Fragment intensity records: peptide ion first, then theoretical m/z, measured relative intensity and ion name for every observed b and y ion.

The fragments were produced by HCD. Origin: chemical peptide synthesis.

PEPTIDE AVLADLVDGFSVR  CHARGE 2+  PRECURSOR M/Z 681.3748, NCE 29
```text
    '171.113' '78' "b2+"
    '175.119' '9' "y1+"
    '274.187' '5' "y2+"
    '284.197' '82' "b3+"
    '355.234' '21' "b4+"
    '361.219' '17' "y3+"
    '470.261' '30' "b5+"
    '508.288' '7' "y4+"
    '539.780' '1' "y10++"
    '565.309' '53' "y5+"
    '583.345' '24' "b6+"
    '596.322' '15' "y11++"
    '645.856' '1' "y12++"
    '680.336' '100' "y6+"
    '682.413' '7' "b7+"
    '779.405' '99' "y7+"
    '797.440' '2' "b8+"
    '892.489' '43' "y8+"
    '1007.516' '86' "y9+"
    '1078.553' '81' "y10+"
    '1088.562' '1' "b11+"
    '1191.637' '36' "y11+"
```

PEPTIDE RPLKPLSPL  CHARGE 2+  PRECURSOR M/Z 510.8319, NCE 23
```text
    '132.102' '2' "y1+"
    '229.155' '100' "y2+"
    '254.161' '1' "b2+"
    '316.187' '20' "y3+"
    '367.245' '2' "b3+"
    '396.758' '13' "b7++"
    '445.285' '16' "b8++"
    '495.340' '16' "b4+"
    '526.324' '13' "y5+"
    '705.477' '17' "b6+"
    '792.509' '59' "b7+"
    '864.555' '6' "y8+"
```

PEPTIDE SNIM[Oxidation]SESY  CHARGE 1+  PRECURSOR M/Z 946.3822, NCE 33
```text
    '182.081' '7' "y1+"
    '202.082' '82' "b2+"
    '269.113' '11' "y2+"
    '315.166' '100' "b3+"
    '462.202' '30' "b4+"
    '549.234' '10' "b5+"
    '632.223' '4' "y5+"
    '678.276' '5' "b6+"
```

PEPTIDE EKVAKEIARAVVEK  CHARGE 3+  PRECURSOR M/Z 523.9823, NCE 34
```text
    '147.113' '60' "y1+"
    '258.145' '56' "b2+"
    '276.155' '24' "y2+"
    '357.213' '28' "b3+"
    '375.224' '13' "y3+"
    '428.250' '17' "b4+"
    '443.279' '9' "y8++"
    '507.801' '25' "y9++"
    '545.329' '4' "y5+"
    '548.827' '4' "b10++"
    '571.848' '53' "y10++"
    '598.362' '21' "b11++"
    '607.367' '100' "y11++"
    '647.896' '32' "b12++"
    '656.901' '100' "y12++"
    '685.388' '5' "b6+"
    '712.417' '27' "b13++"
    '720.948' '7' "y13++"
    '772.468' '9' "y7+"
    '869.509' '7' "b8+"
    '885.552' '13' "y8+"
    '1014.594' '17' "y9+"
```

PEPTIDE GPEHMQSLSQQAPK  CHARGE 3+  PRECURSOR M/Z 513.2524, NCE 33
```text
    '147.113' '13' "y1+"
    '155.081' '5' "b2+"
    '244.166' '45' "y2+"
    '276.615' '1' "b5++"
    '284.124' '2' "b3+"
    '315.203' '17' "y3+"
    '329.680' '4' "y6++"
    '340.645' '2' "b6++"
    '384.161' '7' "b7++"
    '386.222' '2' "y7++"
    '421.183' '7' "b4+"
    '440.703' '2' "b8++"
    '443.261' '13' "y4+"
    '484.219' '3' "b9++"
    '548.248' '2' "b10++"
    '552.224' '9' "b5+"
    '571.320' '15' "y5+"
    '612.277' '1' "b11++"
    '627.817' '2' "y11++"
    '658.352' '100' "y6+"
    '680.282' '10' "b6+"
    '767.314' '25' "b7+"
    '771.436' '10' "y7+"
    '858.468' '12' "y8+"
    '880.398' '5' "b8+"
    '967.430' '2' "b9+"
    '986.527' '1' "y9+"
    '1117.567' '1' "y10+"
```